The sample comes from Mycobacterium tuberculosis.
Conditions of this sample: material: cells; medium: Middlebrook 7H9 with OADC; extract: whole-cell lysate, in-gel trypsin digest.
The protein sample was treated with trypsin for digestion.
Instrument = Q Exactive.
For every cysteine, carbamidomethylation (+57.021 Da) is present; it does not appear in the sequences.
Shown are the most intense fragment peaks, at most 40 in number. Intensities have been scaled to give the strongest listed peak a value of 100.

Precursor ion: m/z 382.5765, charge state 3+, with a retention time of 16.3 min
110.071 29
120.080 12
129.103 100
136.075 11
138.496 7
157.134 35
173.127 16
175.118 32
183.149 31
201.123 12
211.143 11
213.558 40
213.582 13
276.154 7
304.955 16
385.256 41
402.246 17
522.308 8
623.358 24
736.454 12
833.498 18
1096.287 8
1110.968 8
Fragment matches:
110.071: Imm-H
157.134: a2
175.118: y1
385.256: y3
522.308: y4
623.358: y5
736.454: y6
833.498: y7
Interpretation: ALKPITHPLR
Match probability: 99%
PTMs: none
Elemental formula: C53H92N16O12
Mass error: -0.3 ppm
Share of listed intensity explained: 39%
Bond coverage: 6 of 9
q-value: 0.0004
Taxon: Mycobacterium tuberculosis
Observed mass: 1144.708 Da